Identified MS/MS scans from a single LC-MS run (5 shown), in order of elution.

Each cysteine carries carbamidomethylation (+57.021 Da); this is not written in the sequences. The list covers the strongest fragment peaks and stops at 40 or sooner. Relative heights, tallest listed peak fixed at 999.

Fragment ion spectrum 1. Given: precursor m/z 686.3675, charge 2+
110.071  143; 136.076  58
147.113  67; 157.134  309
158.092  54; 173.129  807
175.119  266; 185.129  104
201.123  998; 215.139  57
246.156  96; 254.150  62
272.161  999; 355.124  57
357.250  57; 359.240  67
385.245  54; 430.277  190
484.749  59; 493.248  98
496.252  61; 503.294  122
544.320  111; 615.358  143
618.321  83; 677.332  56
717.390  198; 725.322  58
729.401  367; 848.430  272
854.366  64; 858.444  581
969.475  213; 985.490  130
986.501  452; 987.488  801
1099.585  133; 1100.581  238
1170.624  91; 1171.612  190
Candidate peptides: {"SLAIQ[+0.9840]ENANALAR": "confident"}
Source protein: Fructose-bisphosphate aldolase B (ALDOB, P05062)
Peak identities: 157.134 [int LA-CO], 158.092 [y1-NH3+], 173.129 [a2+], 175.119 [y1+], 185.129 [int LA], 201.123 [b2+], 246.156 [y2+], 254.150 [b3-H2O+], 272.161 [b3+], 357.250 [a4+], 359.240 [y3+], 385.245 [b4+], 430.277 [y4+], 544.320 [y5+], 615.358 [y6+], 729.401 [y7+], 858.444 [y8+], 969.475 [y9-H2O+], 987.488 [y9+], 1171.612 [y11+]

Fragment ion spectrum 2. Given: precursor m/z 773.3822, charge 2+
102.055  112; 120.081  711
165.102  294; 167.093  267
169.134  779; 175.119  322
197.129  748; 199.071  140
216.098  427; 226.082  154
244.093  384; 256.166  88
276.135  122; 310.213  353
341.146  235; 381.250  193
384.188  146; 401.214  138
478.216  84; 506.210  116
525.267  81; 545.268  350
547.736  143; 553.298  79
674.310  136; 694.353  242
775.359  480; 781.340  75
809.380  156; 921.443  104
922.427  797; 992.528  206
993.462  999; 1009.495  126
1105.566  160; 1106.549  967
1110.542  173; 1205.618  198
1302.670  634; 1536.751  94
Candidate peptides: {"NEPVLAFTQ[+0.9840]GSPER": "confident"}
Source protein: Delta-1-pyrroline-5-carboxylate dehydrogenase, mitochondrial (ALDH4A1, P30038)
Peak identities: 102.055 [imm E], 120.081 [imm F], 169.134 [int PV-CO], 175.119 [y1+], 197.129 [int PV], 216.098 [a2+], 226.082 [b2-H2O+], 244.093 [b2+], 310.213 [int PVL], 341.146 [b3+], 381.250 [int PVLA], 384.188 [y3-NH3+], 401.214 [y3+], 545.268 [y5+], 553.298 [b5+], 674.310 [y6+], 775.359 [y7+], 922.427 [y8+], 993.462 [y9+], 1106.549 [y10+], 1205.618 [y11+], 1302.670 [y12+]

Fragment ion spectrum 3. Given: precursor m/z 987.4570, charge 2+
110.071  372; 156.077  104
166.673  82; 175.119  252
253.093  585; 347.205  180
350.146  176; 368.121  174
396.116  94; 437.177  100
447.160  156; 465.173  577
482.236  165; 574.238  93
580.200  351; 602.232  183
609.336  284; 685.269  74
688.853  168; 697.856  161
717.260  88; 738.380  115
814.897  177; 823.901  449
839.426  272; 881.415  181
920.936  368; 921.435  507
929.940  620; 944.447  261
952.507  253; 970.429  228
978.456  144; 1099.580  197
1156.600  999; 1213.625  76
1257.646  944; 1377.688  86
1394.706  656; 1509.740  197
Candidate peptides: {"DPDHDHTGFLTEYVATR": "confident"}
Source protein: Mitogen-activated protein kinase 1 (MAPK1, P28482)
Peak identities: 110.071 [imm H], 175.119 [y1+], 253.093 [int DH], 347.205 [y3+], 350.146 [int PDH], 368.121 [int DHD], 437.177 [a4+], 447.160 [b4-H2O+], 465.173 [b4+], 580.200 [b5+], 602.232 [int PDHDH], 609.336 [y5+], 688.853 [y12-H2O++], 697.856 [y12++], 717.260 [b6+], 738.380 [y6+], 814.897 [y14-H2O++], 823.901 [y14++], 839.426 [y7+], 881.415 [y15++], 920.936 [y16-H2O++], 921.435 [y16-NH3++], 929.940 [y16++], 952.507 [y8+], 978.456 [precursor-H2O++], 1099.580 [y9+], 1156.600 [y10+], 1257.646 [y11+], 1377.688 [y12-NH3+], 1394.706 [y12+], 1509.740 [y13+]

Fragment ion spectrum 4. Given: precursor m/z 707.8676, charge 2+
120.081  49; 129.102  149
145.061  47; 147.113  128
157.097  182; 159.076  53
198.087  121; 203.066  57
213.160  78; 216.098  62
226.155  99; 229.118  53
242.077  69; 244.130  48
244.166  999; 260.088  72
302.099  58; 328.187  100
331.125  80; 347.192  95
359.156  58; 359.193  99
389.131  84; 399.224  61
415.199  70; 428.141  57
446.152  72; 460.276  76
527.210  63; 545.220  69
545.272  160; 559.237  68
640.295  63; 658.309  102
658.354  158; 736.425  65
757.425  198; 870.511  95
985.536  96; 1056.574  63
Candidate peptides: {"VGSDADLVIWN[+0.9840]PK": "confident"}
Source protein: Dihydropyrimidinase-related protein 4 (DPYSL4, O14531)
Peak identities: 129.102 [a2+], 145.061 [int GS], 147.113 [y1+], 157.097 [b2+], 203.066 [int SD], 213.160 [int LV], 226.155 [y2-H2O+], 229.118 [int DL], 242.077 [int GSD-H2O], 244.130 [b3+], 244.166 [y2+], 260.088 [int GSD], 302.099 [int DAD], 328.187 [int DLV], 331.125 [int GSDA], 359.156 [b4+], 359.193 [y3+], 389.131 [int SDAD], 399.224 [int ADLV], 415.199 [int IWN[+0.9840]], 527.210 [b6-H2O+], 545.220 [b6+], 545.272 [y4+], 640.295 [b7-H2O+], 658.309 [b7+], 658.354 [y5+], 757.425 [y6+], 870.511 [y7+], 985.536 [y8+], 1056.574 [y9+]

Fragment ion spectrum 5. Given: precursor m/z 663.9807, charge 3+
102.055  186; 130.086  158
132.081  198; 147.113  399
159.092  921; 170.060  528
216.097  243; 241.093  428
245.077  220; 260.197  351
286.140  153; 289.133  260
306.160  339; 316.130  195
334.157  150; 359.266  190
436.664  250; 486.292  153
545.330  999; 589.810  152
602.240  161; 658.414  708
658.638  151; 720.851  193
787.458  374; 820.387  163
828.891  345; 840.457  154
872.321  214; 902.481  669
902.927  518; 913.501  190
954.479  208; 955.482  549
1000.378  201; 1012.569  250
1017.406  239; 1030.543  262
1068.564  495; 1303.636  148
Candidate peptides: {"WFTDHSDAGADELGEVIK": "confident"}
Source protein: Protein SET (SET, Q01105)
Peak identities: 102.055 [imm E], 130.086 [y1-NH3+], 147.113 [y1+], 159.092 [imm W], 245.077 [int DE], 260.197 [y2+], 286.140 [int GEV], 306.160 [a2+], 334.157 [b2+], 359.266 [y3+], 545.330 [y5+], 602.240 [b11++], 658.414 [y6+], 720.851 [y14++], 787.458 [y7+], 828.891 [y16++], 902.481 [y8+], 1017.406 [b9+], 1030.543 [y10+], 1303.636 [y13+]

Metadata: Source species: Homo sapiens. Conditions of this sample: clinical group: histologically normal; time: adult; material: kidney; extract: basic reversed-phase peptide fractionation; method: basic reversed-phase fractionation, LTQ Orbitrap Velos; fraction: 06. Frag. method: HCD.